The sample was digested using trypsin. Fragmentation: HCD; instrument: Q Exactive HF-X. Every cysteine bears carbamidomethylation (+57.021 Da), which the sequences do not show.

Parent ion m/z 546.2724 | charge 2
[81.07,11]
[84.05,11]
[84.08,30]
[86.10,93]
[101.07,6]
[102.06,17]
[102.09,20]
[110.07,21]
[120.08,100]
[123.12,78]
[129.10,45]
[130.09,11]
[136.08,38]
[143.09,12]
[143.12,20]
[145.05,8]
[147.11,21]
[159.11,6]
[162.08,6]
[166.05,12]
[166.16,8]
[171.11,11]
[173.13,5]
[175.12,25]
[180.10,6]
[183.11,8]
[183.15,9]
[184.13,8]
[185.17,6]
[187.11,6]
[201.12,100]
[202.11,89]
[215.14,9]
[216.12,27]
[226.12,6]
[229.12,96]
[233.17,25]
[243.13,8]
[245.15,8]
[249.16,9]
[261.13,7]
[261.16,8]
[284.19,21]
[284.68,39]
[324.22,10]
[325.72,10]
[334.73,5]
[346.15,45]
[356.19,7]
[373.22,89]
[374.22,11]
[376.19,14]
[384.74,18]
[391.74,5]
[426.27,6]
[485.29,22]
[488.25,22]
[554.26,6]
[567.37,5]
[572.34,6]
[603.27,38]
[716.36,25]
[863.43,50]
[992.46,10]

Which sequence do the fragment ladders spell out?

Taking the precursor at m/z 546.2724 with its charge of 2+, we get a neutral mass of 1090.530 Da.

Here is the y series, read from the C-terminus and starting from water plus a proton (19.018):
y1 175.12: +156.10 = R
y3 373.22: +198.10 = a gap that could be P + T
y4 488.25: +115.03 = D
y5 603.27: +115.02 = D
y6 716.36: +113.09 = L/I
y7 863.43: +147.07 = F
y8 992.46: +129.03 = E
Going from the last y ion to the whole peptide (MH+): 99.08 = V

From a start of one proton (1.007), the b ions read from the N-terminal end:
b2 229.12: +228.11 = a gap that could be D + L/I, or E + V, or M + P
b3 376.19: +147.07 = F

What the steps support is VEFLDD<gap 198.10>R; they leave the rest open. Leu and Ile weigh the same, so both are written L.

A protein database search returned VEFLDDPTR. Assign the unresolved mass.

PT weighs 198.100, for the gap of 198.10.
Whole peptide: calculated 1090.529 Da, measured 1090.530.

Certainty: 99%
Fragment annotation: 175.12 = y1, 373.22 = y3, 488.25 = y4, 603.27 = y5, 716.36 = y6, 863.43 = y7, 992.46 = y8, 229.12 = b2, 376.19 = b3, 356.19 = y3-NH3, 201.12 = a2, 233.17 = FL-CO internal, 261.16 = FL internal, 84.05 = E-H2O immonium, 86.10 = L/I immonium, 102.06 = E immonium, 120.08 = F immonium